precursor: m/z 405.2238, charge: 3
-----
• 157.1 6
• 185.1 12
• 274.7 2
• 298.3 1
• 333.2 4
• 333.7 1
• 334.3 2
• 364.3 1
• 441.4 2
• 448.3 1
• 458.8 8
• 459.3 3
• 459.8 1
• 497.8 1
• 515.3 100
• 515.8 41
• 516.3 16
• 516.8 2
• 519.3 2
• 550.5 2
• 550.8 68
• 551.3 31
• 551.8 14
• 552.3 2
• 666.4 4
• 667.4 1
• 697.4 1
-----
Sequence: IALLHFADGEK (99%)
Modifications: none
Error: -0.6 ppm
From protein: Large ribosomal subunit protein uL2 (rplB, B7GND7)
Position in protein: 92-102
Protein's organism: Bifidobacterium longum
Measured neutral mass: 1212.650 Da
Stretches of unproven order: L4-H5, A7-D8, G9-K11
Fragment assignments:
| m/z | ion |
|---|---|
| 333.2 | y3 |
| 519.3 | y5 |
| 666.4 | y6 |
| 458.8 | y8 2+ |
| 515.3 | y9 2+ |
| 550.8 | y10 2+ |
| 185.1 | b2 |
| 157.1 | a2 |
| 667.4 | y6 M+1 |

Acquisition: The study's record names Bifidobacterium longum subsp. infantis and Bifidobacterium longum subsp. infantis ATCC 15697 = JCM 1222 = DSM 20088. Conditions of this sample: strain: ATCC 15697 (UMA 272); material: cells; medium: modified MRS with L-cysteine 0.03% only; time: mid-exponential phase. Cleavage enzyme: trypsin. Data were collected on Orbitrap Fusion. Fragments were measured at unit resolution, so match them within 0.5 m/z.